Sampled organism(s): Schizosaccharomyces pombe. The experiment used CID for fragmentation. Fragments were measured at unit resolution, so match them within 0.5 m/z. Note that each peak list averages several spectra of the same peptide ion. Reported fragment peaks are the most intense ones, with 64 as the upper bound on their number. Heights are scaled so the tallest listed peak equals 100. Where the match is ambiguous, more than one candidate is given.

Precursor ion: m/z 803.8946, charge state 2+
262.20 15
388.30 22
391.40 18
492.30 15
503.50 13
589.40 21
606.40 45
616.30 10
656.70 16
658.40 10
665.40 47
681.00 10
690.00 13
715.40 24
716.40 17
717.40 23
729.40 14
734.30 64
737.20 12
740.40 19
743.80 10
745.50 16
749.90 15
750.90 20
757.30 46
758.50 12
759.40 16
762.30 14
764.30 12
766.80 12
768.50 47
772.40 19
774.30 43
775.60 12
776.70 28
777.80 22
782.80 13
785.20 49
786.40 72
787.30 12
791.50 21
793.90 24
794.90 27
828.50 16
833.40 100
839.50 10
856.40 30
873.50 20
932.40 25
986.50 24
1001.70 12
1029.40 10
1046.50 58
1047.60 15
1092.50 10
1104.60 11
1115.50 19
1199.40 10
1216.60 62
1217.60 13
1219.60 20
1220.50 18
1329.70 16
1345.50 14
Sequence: NYLGLNVVQNDDSR
Conf.: almost certain
Other contenders: nothing close
Monoisotopic mass: 1605.7747 Da | Share of listed intensity explained: 43% | Backbone bonds with an ion: 9 of 13 | From protein: Casein kinase I homolog 2 (cki2, P40234) | Protein's organism: Schizosaccharomyces pombe | Order not fixed by the main ion series: N1-Y2, G4-L5, S13-R14
Annotated peaks: 262.20 -> y2 | 492.30 -> y4 | 606.40 -> y5 | 658.40 -> b6-NH3 | 665.40 -> y12(2+) | 734.30 -> y6 | 774.30 -> b7 | 794.90 -> parent-H2O(2+) | 833.40 -> y7 | 856.40 -> b8-NH3 | 873.50 -> b8 | 932.40 -> y8 | 1001.70 -> b9 | 1046.50 -> y9 | 1047.60 -> y9 iso1 | 1115.50 -> b10 | 1216.60 -> y11 | 1217.60 -> y11 iso1 | 1329.70 -> y12 | 1345.50 -> b12